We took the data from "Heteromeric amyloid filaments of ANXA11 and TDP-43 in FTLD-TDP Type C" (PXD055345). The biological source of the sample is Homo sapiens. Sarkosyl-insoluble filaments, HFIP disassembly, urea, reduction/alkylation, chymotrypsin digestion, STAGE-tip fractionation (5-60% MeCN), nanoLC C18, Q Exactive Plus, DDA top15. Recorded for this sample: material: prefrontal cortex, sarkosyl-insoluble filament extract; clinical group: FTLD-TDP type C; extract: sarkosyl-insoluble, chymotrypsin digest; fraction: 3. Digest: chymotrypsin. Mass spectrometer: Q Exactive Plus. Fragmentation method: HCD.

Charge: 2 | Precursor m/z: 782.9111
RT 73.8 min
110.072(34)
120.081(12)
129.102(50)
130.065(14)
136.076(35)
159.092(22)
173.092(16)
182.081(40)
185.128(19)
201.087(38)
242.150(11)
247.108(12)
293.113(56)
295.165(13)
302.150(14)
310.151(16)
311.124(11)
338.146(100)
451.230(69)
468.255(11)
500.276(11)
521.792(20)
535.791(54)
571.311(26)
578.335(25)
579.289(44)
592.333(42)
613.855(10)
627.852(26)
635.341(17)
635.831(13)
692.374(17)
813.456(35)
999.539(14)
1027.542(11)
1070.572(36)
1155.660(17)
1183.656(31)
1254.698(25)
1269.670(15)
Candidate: VKNRTVDWALAEY, very strong
Mods: none | Chemical formula: C71H109N19O21 | Intensity explained: 50% | Cleavages seen: 6 of 12 | Species: Homo sapiens | Precursor neutral mass: 1563.808 Da | Termini: one end was not made by the enzyme
Fragment assignments: 136.076: Imm-Y, 159.092: Imm-W, 173.092: AE-CO internal, 182.081: y1, 185.128: AL internal, 201.087: AE internal, 293.113: y2-H2O, 311.124: y2, 500.276: b8 2+, 535.791: b9 2+, 592.333: b10 2+, 627.852: b11 2+, 692.374: b12 2+, 813.456: b7, 999.539: b8, 1070.572: b9, 1155.660: a10, 1183.656: b10, 1254.698: b11